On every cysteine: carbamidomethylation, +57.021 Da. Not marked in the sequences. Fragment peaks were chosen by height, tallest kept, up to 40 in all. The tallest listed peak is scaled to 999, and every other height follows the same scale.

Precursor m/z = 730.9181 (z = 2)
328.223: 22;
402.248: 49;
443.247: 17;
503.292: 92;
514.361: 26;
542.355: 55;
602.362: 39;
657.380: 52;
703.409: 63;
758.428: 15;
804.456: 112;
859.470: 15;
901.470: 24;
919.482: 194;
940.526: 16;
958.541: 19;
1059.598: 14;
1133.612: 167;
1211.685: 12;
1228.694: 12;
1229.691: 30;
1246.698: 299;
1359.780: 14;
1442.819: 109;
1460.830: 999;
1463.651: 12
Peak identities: 328.223: b3, 402.248: y4, 443.247: LK(hib)D internal, 503.292: y5, 514.361: a4, 542.355: b4, 602.362: y6, 657.380: b5, 703.409: y7, 758.428: b6, 804.456: y8, 859.470: b7, 901.470: y9-H2O, 919.482: y9, 940.526: b8-H2O, 958.541: b8, 1059.598: b9, 1133.612: y10, 1211.685: b11-H2O, 1228.694: y11-H2O, 1229.691: b11, 1246.698: y11, 1359.780: y12, 1460.830: precursor
Likeliest peptide: TLLK(hib)DTTVTGLGR
Match confidence: fairly high, 90%
PTMs: hydroxyisobutyrylation on K4; Matched intensity: 95%; Bonds covered: 10 of 12; Taxon: Mus musculus; Measured neutral mass: 1459.822 Da

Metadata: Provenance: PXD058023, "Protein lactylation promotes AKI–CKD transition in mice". Species sampled: Mus musculus. Conditions of this sample: material: kidney. The enzyme used for digestion was trypsin. Which instrument? timsTOF Pro. These are deconvoluted peaks, so an ion of higher charge, the precursor included, can appear at its 1+ m/z.